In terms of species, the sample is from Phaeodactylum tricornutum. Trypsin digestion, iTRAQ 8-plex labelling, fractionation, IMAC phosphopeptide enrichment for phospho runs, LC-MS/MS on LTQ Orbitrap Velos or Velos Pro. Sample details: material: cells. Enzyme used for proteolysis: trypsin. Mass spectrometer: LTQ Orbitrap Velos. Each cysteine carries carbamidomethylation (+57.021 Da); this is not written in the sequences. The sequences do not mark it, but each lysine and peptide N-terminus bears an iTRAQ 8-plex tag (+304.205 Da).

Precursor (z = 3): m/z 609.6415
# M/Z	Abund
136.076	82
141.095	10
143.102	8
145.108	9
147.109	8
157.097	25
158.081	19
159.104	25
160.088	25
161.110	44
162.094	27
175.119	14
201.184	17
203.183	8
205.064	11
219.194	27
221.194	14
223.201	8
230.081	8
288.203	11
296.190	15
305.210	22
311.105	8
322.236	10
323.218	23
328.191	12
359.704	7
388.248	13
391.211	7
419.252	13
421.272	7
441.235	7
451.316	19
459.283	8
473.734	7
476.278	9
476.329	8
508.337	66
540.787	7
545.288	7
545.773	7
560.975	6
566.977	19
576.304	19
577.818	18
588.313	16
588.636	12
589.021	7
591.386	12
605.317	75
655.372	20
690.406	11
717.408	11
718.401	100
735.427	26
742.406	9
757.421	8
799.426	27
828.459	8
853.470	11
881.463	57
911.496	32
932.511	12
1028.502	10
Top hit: NGELYM(+15.99)GSM(+15.99)GK
How sure: firm
PTMs: oxidation on M6 and oxidation on M9; Elemental formula: C63[13C]14H127N19[15N]2O25S2; Mass error: -7.5 ppm; Bonds covered: 10 of 10; Observed mass: 1825.903 Da; Stretches of unproven order: none
Labelled peaks: y1 451.32, y2 508.34, y3 655.37, y3^2+ 328.19, y4 742.41, y5 799.43, y6^2+ 473.73, b1 419.25, b2 476.28, b3 605.32, b4 718.40, b5 881.46, b6 1028.50, y3-64^2+ 296.19, y5-64 735.43, y5-18^2+ 391.21, a4 690.41, a5 853.47, p-64^3+ 588.31, int M(+15.99)G 205.06, int YM(+15.99) 311.11, imm Y 136.08, tag ion 305.21